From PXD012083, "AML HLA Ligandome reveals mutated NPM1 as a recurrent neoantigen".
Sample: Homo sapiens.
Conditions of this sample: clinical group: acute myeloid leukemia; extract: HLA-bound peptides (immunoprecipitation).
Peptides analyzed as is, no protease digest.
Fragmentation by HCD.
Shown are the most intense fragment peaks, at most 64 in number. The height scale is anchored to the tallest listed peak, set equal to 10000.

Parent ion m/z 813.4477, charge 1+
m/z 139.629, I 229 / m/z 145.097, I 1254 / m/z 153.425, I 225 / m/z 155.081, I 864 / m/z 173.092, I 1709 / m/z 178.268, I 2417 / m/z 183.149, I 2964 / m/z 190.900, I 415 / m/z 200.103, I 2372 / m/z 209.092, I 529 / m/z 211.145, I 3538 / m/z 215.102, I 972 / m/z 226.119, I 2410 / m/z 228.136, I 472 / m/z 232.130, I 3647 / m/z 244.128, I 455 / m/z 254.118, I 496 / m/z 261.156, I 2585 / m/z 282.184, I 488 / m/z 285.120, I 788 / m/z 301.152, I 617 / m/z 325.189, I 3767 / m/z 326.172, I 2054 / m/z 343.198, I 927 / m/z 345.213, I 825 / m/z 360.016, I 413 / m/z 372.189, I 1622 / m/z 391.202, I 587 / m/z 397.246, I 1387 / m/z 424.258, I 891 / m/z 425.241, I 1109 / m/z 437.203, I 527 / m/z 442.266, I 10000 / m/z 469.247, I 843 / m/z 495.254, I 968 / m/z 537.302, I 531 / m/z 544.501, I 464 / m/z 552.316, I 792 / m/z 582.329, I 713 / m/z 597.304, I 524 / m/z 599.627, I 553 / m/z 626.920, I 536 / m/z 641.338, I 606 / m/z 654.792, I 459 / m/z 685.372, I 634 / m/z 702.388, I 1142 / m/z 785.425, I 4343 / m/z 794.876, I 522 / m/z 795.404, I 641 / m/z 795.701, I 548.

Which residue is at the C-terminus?
Valine (V)

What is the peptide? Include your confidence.
ATAQPLNV
Assignment confidence: 98%
Other possibilities: n/a

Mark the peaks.
145.097 (a2), 173.092 (b2), 232.130 (y2), 244.128 (b3), 301.152 (internal-TAQ), 325.189 (internal-PLN), 345.213 (y3), 372.189 (b4), 424.258 (y4-H2O), 425.241 (y4-NH3), 442.266 (y4), 469.247 (b5), 582.329 (b6)

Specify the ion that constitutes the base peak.
For m/z 442.266, the assignment is y4: the last 4 residues (PLNV), charge 1+.

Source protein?
Homeodomain-interacting protein kinase 1 (HIPK1, Q86Z02), residues 820 to 827.

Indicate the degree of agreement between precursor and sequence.
Theoretical m/z 813.4465; mass error +1.5 ppm.